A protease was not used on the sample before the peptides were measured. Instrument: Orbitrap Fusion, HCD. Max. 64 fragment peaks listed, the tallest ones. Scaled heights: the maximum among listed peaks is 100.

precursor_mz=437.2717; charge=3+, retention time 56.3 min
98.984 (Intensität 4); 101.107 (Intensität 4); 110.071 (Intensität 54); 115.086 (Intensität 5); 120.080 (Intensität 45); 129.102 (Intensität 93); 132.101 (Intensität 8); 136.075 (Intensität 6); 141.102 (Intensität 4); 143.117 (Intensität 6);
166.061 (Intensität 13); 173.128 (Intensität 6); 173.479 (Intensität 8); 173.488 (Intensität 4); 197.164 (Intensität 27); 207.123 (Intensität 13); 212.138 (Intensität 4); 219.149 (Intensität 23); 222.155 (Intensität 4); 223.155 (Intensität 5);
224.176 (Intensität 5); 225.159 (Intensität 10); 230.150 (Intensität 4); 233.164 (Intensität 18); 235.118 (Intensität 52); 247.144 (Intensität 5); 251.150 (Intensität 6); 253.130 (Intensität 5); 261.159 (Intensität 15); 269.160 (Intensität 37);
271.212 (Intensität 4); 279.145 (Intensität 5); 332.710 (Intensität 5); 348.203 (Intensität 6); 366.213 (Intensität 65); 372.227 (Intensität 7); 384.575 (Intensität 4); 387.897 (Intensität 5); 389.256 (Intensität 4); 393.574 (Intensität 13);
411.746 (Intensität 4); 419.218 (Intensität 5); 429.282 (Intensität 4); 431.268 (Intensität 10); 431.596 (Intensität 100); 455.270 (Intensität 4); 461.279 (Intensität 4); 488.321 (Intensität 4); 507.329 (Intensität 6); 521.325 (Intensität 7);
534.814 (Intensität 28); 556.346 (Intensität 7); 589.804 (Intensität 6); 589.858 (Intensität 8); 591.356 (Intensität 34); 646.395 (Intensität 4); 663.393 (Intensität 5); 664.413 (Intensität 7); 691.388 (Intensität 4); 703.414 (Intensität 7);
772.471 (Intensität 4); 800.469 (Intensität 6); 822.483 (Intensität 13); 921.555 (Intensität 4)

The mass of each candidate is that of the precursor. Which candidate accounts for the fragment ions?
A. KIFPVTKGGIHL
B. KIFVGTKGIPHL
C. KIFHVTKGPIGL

Answer: B, KIFVGTKGIPHL.

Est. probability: 99%
Labelled peaks: 101.11 a1, 110.07 imm(H), 120.08 imm(F), 132.10 y1, 207.12 int. PH-CO, 212.14 int. TK-H2O, 219.15 int. FV-CO, 224.18 b2-H2O, 225.16 b2-NH3, 230.15 int. TK, 233.16 int. IF-CO, 235.12 int. PH, 247.14 int. FV, 251.15 y2-H2O, 261.16 int. IF, 269.16 y2, 332.71 y6²⁺, 348.20 y3-H2O, 366.21 y3, 372.23 b3-NH3, 389.26 b3, 411.75 y8²⁺, 431.27 p-H2O³⁺, 431.60 p-NH3³⁺, 461.28 y9²⁺, 488.32 b4, 521.33 b10²⁺, 534.81 y10²⁺, 589.86 b11²⁺, 591.36 y11²⁺, 646.40 b6, 664.41 y6, 822.48 y8, 921.56 y9